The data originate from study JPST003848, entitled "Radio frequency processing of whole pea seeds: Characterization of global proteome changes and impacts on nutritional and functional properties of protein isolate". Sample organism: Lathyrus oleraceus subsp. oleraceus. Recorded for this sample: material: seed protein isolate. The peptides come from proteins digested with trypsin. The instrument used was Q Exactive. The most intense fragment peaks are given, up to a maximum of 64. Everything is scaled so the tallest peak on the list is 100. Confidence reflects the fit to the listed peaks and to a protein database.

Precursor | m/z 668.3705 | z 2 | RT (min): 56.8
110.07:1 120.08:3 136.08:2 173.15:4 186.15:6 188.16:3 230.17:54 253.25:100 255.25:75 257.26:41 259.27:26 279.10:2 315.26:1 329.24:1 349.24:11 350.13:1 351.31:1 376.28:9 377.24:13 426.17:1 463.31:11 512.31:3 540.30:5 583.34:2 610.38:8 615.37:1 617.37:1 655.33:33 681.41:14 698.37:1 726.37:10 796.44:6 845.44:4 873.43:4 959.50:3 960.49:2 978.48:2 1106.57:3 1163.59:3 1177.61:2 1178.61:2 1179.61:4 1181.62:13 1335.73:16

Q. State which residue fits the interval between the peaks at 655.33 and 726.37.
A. The gap equals 71.04 and corresponds to alanine (A), which has a residue mass of 71.04.

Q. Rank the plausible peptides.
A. [TMT6plex]-FYDAFSK[TMT6plex]
Certainty: secure, 99%

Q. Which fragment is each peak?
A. [(376.28, "y1"), (463.31, "y2"), (610.38, "y3"), (681.41, "y4"), (796.44, "y5"), (959.50, "y6"), (377.24, "b1"), (540.30, "b2"), (655.33, "b3"), (726.37, "b4"), (873.43, "b5"), (349.24, "a1"), (512.31, "a2"), (698.37, "a4"), (845.44, "a5"), (1335.73, "precursor"), (350.13, "internal YDA"), (120.08, "imm(F)"), (136.08, "imm(Y)"), (230.17, "tag ion")]